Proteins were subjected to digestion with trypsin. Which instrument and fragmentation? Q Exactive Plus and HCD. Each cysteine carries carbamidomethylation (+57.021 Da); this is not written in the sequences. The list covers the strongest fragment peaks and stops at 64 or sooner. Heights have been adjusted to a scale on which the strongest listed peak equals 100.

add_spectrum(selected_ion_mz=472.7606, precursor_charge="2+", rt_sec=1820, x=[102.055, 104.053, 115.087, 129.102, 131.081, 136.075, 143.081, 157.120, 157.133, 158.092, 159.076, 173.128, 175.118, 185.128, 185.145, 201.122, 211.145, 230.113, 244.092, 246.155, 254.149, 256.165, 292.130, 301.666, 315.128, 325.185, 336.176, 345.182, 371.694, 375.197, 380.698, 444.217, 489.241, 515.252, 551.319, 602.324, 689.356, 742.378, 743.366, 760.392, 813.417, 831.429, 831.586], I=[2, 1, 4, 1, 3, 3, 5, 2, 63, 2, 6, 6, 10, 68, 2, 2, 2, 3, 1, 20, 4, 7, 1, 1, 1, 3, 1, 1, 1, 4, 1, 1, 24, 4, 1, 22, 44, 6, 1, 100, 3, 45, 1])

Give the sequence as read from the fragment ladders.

The uncharged mass of the precursor at m/z 472.7606 (2+) is 943.507 Da.

y ladder, read from the C-terminal end, beginning with water plus a proton (19.018):
y1 175.118: +156.100 = R
y2 246.155: +71.037 = A
y3 375.197: +129.042 = E
y4 489.241: +114.044 = N
y5 602.324: +113.083 = L/I
y6 689.356: +87.032 = S
y7 760.392: +71.036 = A
y8 831.429: +71.037 = A
Final y -> MH+: 113.08 = L/I

Beginning at a proton (1.007), read the b ions from the N-terminus:
b2 185.128: +184.121 = tentatively A + L/I, order unknown
b3 256.165: +71.037 = A

Assigned peptide LAASLNEAR, theoretical mass 943.509 Da. The steps do not tell L from I, so the letters chosen there are not shown by the ladders.

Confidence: 99%
Marked peaks: 102.055 [imm. E], 115.087 [internal AA-CO], 131.081 [internal AS-CO], 143.081 [internal AA], 157.133 [a2], 158.092 [y1-NH3], 159.076 [internal AS], 173.128 [internal SL-CO], 175.118 [y1], 185.128 [b2], 201.122 [internal SL], 230.113 [internal AAS], 244.092 [internal NE], 246.155 [y2], 256.165 [b3], 301.666 [y5²⁺], 315.128 [internal NEA], 325.185 [b4-H2O], 336.176 [y6-H2O²⁺], 345.182 [y6²⁺], 371.694 [y7-H2O²⁺], 375.197 [y3], 380.698 [y7²⁺], 489.241 [y4], 602.324 [y5], 689.356 [y6], 742.378 [y7-H2O], 743.366 [y7-NH3], 760.392 [y7], 813.417 [y8-H2O], 831.429 [y8]